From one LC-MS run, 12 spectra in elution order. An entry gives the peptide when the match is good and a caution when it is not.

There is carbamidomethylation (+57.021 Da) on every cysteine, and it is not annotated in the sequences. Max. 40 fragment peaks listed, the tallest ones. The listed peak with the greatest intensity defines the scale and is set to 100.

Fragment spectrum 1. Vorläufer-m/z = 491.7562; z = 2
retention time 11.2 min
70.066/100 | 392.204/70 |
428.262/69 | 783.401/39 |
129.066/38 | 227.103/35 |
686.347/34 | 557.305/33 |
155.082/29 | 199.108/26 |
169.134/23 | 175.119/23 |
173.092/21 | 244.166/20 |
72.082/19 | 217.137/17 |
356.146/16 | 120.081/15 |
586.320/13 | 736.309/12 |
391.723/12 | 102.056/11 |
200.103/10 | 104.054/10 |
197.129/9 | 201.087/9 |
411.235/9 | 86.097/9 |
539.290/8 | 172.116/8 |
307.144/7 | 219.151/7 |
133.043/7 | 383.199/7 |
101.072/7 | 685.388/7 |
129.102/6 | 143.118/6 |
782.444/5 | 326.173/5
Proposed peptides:
1) AEPVEAAAPK | 90%
Bond coverage: 4 of 9
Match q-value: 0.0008
Organism: Felis catus
Matched peaks:
  70.066 immonium P
  72.082 immonium V
  102.056 immonium E
  129.102 y(1)-H2O
  173.092 a(2)
  201.087 b(2)
  244.166 y(2)
  326.173 int(EPV)
  391.723 y(8)(2+)
  586.320 y(6)
  685.388 y(7)
  782.444 y(8)

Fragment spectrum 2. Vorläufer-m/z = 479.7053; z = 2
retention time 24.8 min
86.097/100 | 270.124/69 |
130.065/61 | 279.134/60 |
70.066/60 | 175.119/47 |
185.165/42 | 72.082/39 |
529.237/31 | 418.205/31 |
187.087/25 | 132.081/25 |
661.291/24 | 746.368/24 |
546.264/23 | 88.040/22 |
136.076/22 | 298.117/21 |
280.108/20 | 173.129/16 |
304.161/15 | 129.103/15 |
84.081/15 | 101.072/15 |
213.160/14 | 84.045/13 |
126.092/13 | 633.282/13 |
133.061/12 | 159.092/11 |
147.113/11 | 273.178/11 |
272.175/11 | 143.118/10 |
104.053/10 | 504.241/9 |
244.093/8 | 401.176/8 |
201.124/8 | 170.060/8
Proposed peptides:
1) (pyro)-QWDQNER | 99%
Bond coverage: 5 of 6
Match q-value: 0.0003
Organism: Felis catus
Matched peaks:
  84.045 a(1)
  88.040 immonium D
  101.072 immonium Q
  159.092 immonium W
  175.119 y(1)
  270.124 a(2)
  280.108 b(2)-H2O
  298.117 b(2)
  304.161 y(2)
  401.176 y(3)-NH3
  418.205 y(3)
  529.237 y(4)-NH3
  546.264 y(4)
  661.291 y(5)

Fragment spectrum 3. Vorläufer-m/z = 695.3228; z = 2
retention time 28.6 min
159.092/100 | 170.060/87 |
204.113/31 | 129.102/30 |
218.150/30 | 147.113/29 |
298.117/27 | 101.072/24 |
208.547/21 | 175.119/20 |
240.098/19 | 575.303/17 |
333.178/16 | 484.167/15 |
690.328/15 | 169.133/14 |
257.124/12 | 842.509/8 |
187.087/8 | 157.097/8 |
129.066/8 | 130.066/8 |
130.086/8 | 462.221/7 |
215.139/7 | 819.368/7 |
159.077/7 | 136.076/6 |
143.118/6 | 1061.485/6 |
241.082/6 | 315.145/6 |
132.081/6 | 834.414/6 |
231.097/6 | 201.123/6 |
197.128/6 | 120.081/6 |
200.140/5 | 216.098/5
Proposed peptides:
1) WQQQEDLEDAK | 99%
Bond coverage: 8 of 10
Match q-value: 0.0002
Organism: Felis catus
Matched peaks:
  101.072 immonium Q
  129.102 y(1)-H2O
  130.086 y(1)-NH3
  147.113 y(1)
  159.092 immonium W
  200.140 y(2)-H2O
  201.123 y(2)-NH3
  218.150 y(2)
  257.124 int(QQ)
  298.117 b(2)-NH3
  315.145 b(2)
  333.178 y(3)
  462.221 y(4)
  575.303 y(5)
  690.328 y(6)
  819.368 y(7)

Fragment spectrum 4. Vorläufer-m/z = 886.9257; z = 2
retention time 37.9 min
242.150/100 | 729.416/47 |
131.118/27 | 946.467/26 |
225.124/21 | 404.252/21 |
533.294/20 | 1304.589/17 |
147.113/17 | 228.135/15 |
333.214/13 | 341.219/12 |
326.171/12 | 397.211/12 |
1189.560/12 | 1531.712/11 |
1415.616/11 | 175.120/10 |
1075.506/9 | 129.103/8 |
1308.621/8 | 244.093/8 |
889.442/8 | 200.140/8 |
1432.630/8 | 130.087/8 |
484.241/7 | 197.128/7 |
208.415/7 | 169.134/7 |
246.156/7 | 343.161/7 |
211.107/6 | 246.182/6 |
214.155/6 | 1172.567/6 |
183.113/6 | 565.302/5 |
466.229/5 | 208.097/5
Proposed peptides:
1) IQVQDNEGCPVEASVK | 99%
Bond coverage: 13 of 15
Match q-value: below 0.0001
Organism: Felis catus
Matched peaks:
  129.103 y(1)-H2O
  130.087 y(1)-NH3
  147.113 y(1)
  169.134 int(PV-CO)
  197.128 int(PV)
  200.140 int(QV-CO)
  214.155 a(2)
  225.124 b(2)-NH3
  228.135 int(QV)
  242.150 b(2)
  244.093 int(QD)
  246.182 y(2)
  326.171 int(PVE)
  333.214 y(3)
  341.219 b(3)
  343.161 int(VQD)
  397.211 int(PVEA)
  404.252 y(4)
  484.241 int(PVEAS)
  533.294 y(5)
  729.416 y(7)
  889.442 y(8)
  946.467 y(9)
  1075.506 y(10)
  1189.560 y(11)
  1304.589 y(12)
  1415.616 y(13)-NH3
  1432.630 y(13)
  1531.712 y(14)

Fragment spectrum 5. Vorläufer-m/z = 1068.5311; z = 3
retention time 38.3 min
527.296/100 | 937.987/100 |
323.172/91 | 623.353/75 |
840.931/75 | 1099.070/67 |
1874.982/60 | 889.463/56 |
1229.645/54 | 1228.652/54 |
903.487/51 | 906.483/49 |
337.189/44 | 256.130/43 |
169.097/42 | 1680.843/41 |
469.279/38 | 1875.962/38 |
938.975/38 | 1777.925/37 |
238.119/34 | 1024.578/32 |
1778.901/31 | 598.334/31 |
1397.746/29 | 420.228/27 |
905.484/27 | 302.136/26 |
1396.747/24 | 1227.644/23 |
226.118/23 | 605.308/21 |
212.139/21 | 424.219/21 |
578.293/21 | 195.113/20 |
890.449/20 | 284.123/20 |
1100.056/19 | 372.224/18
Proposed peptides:
1) YSEATEAPSAPPQPPPPQQQAQPAHAPPSAR | 60%
2) none of these | 40%
Matched peaks:
  238.119 int(APS-H2O)
  256.130 int(APS)
  284.123 int(EAT-H2O)
  302.136 int(EAT)
  323.172 int(PPQ)
  420.228 int(PPQP)
  527.296 y(5)
  578.293 int(PSAPPQ)
  598.334 y(6)
  840.931 y(16)(2+)
  889.463 y(17)(2+)
  903.487 y(9)
  937.987 y(18)(2+)
  1099.070 y(21)(2+)
  1680.843 y(16)
  1777.925 y(17)
  1874.982 y(18)

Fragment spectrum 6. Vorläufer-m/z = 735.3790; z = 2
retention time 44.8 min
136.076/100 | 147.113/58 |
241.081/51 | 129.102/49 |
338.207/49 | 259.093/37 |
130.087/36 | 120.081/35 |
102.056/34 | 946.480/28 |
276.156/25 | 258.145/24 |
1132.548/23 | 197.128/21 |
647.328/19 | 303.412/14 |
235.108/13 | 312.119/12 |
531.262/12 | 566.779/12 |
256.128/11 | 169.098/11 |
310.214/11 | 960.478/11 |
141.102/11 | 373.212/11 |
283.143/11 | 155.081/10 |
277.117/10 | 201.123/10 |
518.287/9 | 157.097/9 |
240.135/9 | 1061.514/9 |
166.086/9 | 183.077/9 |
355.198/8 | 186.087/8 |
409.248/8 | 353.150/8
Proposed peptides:
1) (pyro)-QLIADGNKEELEK | 99%
Bond coverage: 7 of 12
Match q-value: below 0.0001
Organism: Felis catus
Matched peaks:
  102.056 immonium E
  129.102 y(1)-H2O
  130.087 y(1)-NH3
  147.113 y(1)
  197.128 a(2)
  241.081 int(EE-H2O)
  258.145 y(2)-H2O
  259.093 int(EE)
  276.156 y(2)
  310.214 a(3)
  338.207 b(3)
  409.248 b(4)
  518.287 y(4)
  531.262 y(9)(2+)
  566.779 y(10)(2+)
  647.328 y(5)
  946.480 y(8)
  1061.514 y(9)
  1132.548 y(10)

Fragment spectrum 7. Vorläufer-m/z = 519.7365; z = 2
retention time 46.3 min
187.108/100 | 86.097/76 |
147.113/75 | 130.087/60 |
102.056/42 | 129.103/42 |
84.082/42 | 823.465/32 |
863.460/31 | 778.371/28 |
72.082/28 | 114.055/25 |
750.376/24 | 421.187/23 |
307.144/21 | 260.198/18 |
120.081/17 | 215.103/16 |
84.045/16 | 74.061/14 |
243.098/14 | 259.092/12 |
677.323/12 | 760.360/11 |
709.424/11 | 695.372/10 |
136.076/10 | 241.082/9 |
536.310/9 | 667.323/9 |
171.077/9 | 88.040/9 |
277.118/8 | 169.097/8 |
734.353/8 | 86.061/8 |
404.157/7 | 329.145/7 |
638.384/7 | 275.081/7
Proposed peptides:
1) (ac)-AEEFVNCK | 99%
Bond coverage: 6 of 7
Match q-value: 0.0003
Organism: Felis catus
Matched peaks:
  72.082 immonium V
  84.045 immonium E-H2O
  84.082 immonium K-NH3
  86.061 a(1)
  102.056 immonium E
  114.055 b(1)
  120.081 immonium F
  129.103 y(1)-H2O
  130.087 y(1)-NH3
  147.113 y(1)
  215.103 a(2)
  243.098 b(2)
  307.144 y(2)
  404.157 y(3)-NH3
  421.187 y(3)
  667.323 y(5)

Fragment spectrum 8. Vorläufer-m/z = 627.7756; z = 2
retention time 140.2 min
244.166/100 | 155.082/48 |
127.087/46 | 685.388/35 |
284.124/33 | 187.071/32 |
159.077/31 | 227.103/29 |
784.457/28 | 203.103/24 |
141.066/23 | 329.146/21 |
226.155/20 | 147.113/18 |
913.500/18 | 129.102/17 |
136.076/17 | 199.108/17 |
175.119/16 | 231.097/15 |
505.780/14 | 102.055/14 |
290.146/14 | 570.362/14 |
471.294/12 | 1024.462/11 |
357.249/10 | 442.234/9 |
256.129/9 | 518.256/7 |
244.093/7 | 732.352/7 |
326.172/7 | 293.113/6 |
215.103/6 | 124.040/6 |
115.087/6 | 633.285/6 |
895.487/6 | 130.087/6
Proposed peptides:
1) TEYEVDLDDR | 99%
Bond coverage: 6 of 9
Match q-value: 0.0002
Matched peaks:
  102.055 immonium E
  136.076 immonium Y
  175.119 y(1)
  203.103 a(2)
  231.097 b(2)
  290.146 y(2)
  518.256 y(4)
  633.285 y(5)
  732.352 y(6)
  1024.462 y(8)
Probably mixed in: GEGPEVDVNLPK (2+, m/z 627.33): y(1) 147.113, b(2) 187.071, b(3) 244.093, y(2) 244.166, y(3) 357.249, y(4) 471.294, y(5) 570.362, y(6) 685.388, y(7) 784.457, y(8) 913.500

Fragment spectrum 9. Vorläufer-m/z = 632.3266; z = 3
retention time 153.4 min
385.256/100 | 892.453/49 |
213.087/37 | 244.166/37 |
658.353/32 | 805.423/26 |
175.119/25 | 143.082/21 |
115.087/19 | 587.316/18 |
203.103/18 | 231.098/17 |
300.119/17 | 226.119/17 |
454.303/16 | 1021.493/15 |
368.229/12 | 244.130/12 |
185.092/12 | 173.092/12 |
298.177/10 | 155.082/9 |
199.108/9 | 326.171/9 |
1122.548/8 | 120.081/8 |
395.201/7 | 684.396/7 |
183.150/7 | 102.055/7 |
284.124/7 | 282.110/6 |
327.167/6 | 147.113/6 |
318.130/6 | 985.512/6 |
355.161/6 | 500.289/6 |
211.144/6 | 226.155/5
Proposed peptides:
1) EAPDISVTPSDVTEPLPK | 90%
Bond coverage: 5 of 17
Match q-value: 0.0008
Organism: Felis catus
Matched peaks:
  102.055 a(1)
  147.113 y(1)
  173.092 a(2)
  226.155 y(2)-H2O
  244.166 y(2)
  282.110 int(PSD-H2O)
  284.124 int(APD)
  298.177 int(VTP)
  300.119 int(PSD)
  326.171 int(PDI)
  454.303 y(4)
  684.396 y(6)
  892.453 b(9)-H2O
  985.512 y(9)
Probably mixed in: AATESFASDPIR (2+, m/z 632.81): b(2) 143.082, y(1) 175.119, b(3) 244.130, y(3) 385.256, y(5) 587.316, y(6) 658.353, y(7) 805.423, y(9) 1021.493, y(10) 1122.548

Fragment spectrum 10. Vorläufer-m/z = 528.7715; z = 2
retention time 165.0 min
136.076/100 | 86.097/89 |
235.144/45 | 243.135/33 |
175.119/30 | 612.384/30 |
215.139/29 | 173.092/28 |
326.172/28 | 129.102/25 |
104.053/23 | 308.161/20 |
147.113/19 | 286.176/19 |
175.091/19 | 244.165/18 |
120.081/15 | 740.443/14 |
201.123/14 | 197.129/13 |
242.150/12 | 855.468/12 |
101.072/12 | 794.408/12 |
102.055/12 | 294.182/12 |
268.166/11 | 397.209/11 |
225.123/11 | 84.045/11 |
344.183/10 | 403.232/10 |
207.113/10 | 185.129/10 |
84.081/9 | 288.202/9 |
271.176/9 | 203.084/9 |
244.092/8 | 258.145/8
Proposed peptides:
1) YVDLYGAQK | 90%
Bond coverage: 3 of 8
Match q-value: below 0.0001
Organism: Felis catus
Matched peaks:
  84.045 immonium Q-NH3
  84.081 immonium K-NH3
  86.097 immonium L/I
  101.072 immonium Q
  129.102 y(1)-H2O
  136.076 immonium Y
  147.113 y(1)
  235.144 a(2)
  258.145 y(2)-NH3
  403.232 y(4)
  794.408 y(7)

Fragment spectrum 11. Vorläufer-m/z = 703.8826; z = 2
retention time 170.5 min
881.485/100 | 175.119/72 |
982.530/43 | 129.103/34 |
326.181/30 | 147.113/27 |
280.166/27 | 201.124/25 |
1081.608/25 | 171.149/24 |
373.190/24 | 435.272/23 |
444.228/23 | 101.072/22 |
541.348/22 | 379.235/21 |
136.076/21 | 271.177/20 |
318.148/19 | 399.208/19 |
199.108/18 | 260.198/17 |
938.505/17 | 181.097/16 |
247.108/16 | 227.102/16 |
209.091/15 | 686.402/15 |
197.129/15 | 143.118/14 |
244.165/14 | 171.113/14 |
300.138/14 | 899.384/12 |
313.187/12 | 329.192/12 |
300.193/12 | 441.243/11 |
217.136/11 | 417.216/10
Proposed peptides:
1) EPVVTPQDLVGPR | 99%
Bond coverage: 7 of 12
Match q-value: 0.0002
Organism: Felis catus
Matched peaks:
  101.072 immonium Q
  175.119 y(1)
  199.108 a(2)
  209.091 b(2)-H2O
  227.102 b(2)
  300.193 int(VVT)
  329.192 y(3)
  441.243 y(8)(2+)
  541.348 y(5)
  881.485 y(8)
  982.530 y(9)
  1081.608 y(10)

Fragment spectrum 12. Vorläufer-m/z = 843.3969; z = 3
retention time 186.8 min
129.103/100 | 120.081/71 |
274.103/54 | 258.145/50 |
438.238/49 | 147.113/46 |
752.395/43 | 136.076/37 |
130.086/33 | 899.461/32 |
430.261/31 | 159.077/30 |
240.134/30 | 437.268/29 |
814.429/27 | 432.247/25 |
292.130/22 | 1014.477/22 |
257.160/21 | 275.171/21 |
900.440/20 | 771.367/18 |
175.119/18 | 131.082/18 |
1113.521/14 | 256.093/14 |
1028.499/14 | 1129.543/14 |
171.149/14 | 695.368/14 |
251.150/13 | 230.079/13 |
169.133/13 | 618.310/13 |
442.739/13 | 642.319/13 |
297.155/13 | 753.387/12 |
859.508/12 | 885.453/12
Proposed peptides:
1) KGDAQAAEAEGNEKDEAPVADGVEK | 90%
Bond coverage: 8 of 24
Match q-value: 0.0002
Organism: Felis catus
Matched peaks:
  129.103 y(1)-H2O
  130.086 y(1)-NH3
  147.113 y(1)
  258.145 y(2)-H2O
  432.247 y(4)
  618.310 y(6)
  642.319 b(7)
  771.367 b(8)
  814.429 y(8)
  885.453 y(9)
  1129.543 y(11)

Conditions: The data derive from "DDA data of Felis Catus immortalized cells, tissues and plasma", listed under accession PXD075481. Taxon: Felis catus. Resource study building a PeptideAtlas of the domestic cat proteome from immortalized feline cell lines, several tissues and serum using DDA proteomics. Tissues come from a single healthy cat, acquired as technical replicate runs; the aim is identification coverage, not comparison between groups. The digestion used trypsin. The peptide ions were fragmented by HCD; the mass spectrometer was Q Exactive HF.